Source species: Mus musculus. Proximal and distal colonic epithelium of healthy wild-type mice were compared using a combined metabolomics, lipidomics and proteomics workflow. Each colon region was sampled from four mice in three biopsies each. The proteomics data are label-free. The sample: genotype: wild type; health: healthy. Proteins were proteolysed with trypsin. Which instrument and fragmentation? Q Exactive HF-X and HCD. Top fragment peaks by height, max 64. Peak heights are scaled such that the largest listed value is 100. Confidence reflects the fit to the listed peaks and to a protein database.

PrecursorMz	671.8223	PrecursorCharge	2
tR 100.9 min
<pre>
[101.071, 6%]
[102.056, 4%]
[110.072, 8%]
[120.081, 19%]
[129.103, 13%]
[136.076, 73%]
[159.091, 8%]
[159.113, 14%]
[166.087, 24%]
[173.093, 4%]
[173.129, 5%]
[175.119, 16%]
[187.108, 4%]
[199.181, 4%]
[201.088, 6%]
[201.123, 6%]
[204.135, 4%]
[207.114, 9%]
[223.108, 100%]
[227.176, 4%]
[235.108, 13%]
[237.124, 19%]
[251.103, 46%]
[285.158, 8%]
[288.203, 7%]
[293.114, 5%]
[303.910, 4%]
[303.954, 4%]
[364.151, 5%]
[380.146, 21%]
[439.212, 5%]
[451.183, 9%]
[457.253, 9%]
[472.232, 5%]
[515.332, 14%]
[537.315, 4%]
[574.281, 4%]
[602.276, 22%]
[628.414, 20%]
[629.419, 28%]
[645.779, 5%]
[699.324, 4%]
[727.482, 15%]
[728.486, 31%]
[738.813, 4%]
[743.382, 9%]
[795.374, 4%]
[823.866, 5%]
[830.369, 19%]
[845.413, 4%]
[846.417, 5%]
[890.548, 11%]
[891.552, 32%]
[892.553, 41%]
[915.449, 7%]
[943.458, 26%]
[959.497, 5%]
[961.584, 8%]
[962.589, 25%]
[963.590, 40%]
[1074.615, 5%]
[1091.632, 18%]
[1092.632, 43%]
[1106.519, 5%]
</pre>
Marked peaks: 110.072 is imm H, 120.081 is imm F, 136.076 is imm Y, 166.087 is y(1)+, 237.124 is y(2)+, 439.212 is b(4)+, 472.232 is b(8)++, 574.281 is a(5)+, 602.276 is b(5)+, 699.324 is b(6)+, 830.369 is b(7)+, 943.458 is b(8)+, 1106.519 is b(9)+
Sequences that fit:
- MIHGYPMIYAF: 0.99
Modifications: none
Elemental formula: C65H91N13O14S2
Theoretical neutral mass: 1341.6250 Da
Precursor mass error: +3.8 ppm
Matched intensity: 25%
Cleavages seen: 7 of 10
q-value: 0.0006
Protein's organism: Mus musculus
Precursor neutral mass: 1341.630 Da
Peptide ends: one end was not made by the enzyme
Residues whose order the peaks leave open: M1-G4